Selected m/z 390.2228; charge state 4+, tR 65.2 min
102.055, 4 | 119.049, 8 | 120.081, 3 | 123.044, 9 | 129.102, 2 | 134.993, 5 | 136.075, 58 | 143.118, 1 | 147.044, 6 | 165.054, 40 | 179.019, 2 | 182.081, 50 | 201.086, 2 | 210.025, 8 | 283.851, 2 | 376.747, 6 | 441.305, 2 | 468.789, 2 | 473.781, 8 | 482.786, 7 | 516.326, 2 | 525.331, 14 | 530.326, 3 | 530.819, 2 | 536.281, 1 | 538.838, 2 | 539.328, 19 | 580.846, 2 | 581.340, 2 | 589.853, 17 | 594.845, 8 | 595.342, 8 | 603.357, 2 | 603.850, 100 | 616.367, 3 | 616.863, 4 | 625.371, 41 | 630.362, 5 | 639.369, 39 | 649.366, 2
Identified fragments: 102.055 is imm. E, 136.075 is imm. Y, 182.081 is y1, 201.086 is int EA, 441.305 is b3, 473.781 is b8-H2O^2, 482.786 is b8^2, 530.326 is b9-H2O^2, 530.819 is b9-NH3^2, 539.328 is b9^2, 594.845 is b10-H2O^2, 595.342 is b10-NH3^2, 603.850 is b10^2, 630.362 is b11-H2O^2, 639.369 is b11^2
Candidate: KRREPLPSLEAVY 0.99
Mods: none
Molecular formula: C70H116N20O20
Monoisotopic mass: 1556.8675 Da
Backbone bonds with an ion: 6 of 12
Organism: Homo sapiens
Specificity: one end was not made by the enzyme
Residues whose order the peaks leave open: K1-R3, E4-S8

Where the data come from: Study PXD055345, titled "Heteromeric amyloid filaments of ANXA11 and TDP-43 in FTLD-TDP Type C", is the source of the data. Sample species: Homo sapiens. Conditions of this sample: material: prefrontal cortex, sarkosyl-insoluble filament extract; clinical group: FTLD-TDP type C; extract: sarkosyl-insoluble, chymotrypsin digest; fraction: 4. Cleavage enzyme: chymotrypsin. Note that the data were acquired on Q Exactive Plus with HCD fragmentation.